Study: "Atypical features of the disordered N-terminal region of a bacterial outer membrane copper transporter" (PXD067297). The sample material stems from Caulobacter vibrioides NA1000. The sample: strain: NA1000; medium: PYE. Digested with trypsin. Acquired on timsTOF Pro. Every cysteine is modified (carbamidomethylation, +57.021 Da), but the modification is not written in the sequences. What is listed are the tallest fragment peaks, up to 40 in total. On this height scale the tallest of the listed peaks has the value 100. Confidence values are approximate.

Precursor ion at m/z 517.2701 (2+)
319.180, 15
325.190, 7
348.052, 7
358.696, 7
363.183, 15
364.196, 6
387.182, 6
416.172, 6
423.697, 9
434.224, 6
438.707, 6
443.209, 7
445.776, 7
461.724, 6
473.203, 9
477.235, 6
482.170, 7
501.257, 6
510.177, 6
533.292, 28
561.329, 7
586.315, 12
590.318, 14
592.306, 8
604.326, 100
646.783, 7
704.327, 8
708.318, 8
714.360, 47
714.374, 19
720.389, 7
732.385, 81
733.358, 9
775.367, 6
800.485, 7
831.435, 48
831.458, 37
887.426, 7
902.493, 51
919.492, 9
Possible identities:
1) MAVQAGLTDK (secure)
PTMs: none | Chemical formula: C43H76N12O15S | Theoretical neutral mass: 1032.5274 Da | Intensity explained: 53% | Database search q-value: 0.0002 | Protein: LysR-family transcriptional regulator (CCNA_03811, A0A0H3CCL0) | Organism: Caulobacter vibrioides | Precursor neutral mass: 1032.526 Da | Residues the ladder does not order: G6-L7, T8-D9
What each peak is:
* 363.183 = y3
* 501.257 = b5
* 533.292 = y5
* 586.315 = y6-H2O
* 604.326 = y6
* 714.374 = y7-H2O
* 732.385 = y7
* 831.458 = y8
* 887.426 = b9
* 902.493 = y9